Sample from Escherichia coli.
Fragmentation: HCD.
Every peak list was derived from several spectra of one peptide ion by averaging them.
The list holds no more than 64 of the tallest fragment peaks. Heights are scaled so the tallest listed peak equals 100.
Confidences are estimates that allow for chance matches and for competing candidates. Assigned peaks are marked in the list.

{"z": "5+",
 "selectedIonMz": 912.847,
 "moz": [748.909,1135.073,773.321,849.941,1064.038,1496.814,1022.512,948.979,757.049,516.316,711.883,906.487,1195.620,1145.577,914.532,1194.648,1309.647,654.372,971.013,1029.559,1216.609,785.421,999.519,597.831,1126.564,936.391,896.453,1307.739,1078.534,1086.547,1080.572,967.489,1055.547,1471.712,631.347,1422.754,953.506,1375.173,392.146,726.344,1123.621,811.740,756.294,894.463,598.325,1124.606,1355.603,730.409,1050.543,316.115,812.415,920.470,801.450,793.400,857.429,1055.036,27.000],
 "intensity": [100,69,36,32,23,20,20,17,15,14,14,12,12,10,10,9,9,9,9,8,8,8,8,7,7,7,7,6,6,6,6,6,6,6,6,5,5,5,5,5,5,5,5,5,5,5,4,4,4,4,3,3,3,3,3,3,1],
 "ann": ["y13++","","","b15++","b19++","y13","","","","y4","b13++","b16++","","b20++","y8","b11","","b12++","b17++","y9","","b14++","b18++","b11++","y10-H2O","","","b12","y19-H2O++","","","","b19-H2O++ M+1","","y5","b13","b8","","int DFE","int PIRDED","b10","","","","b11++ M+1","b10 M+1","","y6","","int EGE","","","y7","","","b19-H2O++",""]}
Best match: VKPIRDEDGLAIDFEIEGEYPQFGN(deam)N(deam)DPRVDDLAVDLVER
Probability correct: 90%
Other contenders: -
Mods: deamidation on N25 and deamidation on N26; Monoisotopic mass: 4559.1980 Da; Matched intensity: 59%; Backbone bonds with an ion: 19 of 39